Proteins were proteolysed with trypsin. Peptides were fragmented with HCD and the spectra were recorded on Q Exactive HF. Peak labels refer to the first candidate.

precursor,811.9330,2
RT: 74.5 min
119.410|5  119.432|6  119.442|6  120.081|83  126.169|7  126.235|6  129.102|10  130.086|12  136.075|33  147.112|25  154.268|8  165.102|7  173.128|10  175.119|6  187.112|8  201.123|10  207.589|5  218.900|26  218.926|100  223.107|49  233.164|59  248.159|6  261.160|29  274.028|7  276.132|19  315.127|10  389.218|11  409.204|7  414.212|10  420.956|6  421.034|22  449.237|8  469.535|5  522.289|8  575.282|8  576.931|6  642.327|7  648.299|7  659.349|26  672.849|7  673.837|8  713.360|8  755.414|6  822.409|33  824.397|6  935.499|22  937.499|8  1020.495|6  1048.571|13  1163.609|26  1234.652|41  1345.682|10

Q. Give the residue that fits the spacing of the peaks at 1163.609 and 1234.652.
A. The gap amounts to 71.043; the matching residue is alanine (A) at residue mass 71.037.

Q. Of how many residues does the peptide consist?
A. Its length is 13 residues.

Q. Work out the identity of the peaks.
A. 147.11 y1, 409.20 y3, 522.29 y4, 659.35 y5, 822.41 y6, 935.50 y7, 1048.57 y8, 1163.61 y9, 1234.65 y10, 261.16 b2, 389.22 b3, 575.28 b5, 129.10 y1-H2O, 130.09 y1-NH3, 642.33 y5-NH3, 1345.68 y11-NH3, 672.85 b11-NH3 2+, 233.16 a2, 276.13 int. FQ, 315.13 int. QAD, 414.21 int. IYH, 120.08 immonium F, 136.08 immonium Y

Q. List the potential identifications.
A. IFQADIIYHLFDK 99%

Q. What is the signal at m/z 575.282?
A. m/z 575.282: b5, the first 5 residues (IFQAD), charge 1+.

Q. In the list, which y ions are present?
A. y1, y3, y4, y5, y6, y7, y8, y9 and y10.

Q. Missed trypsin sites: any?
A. No site was missed.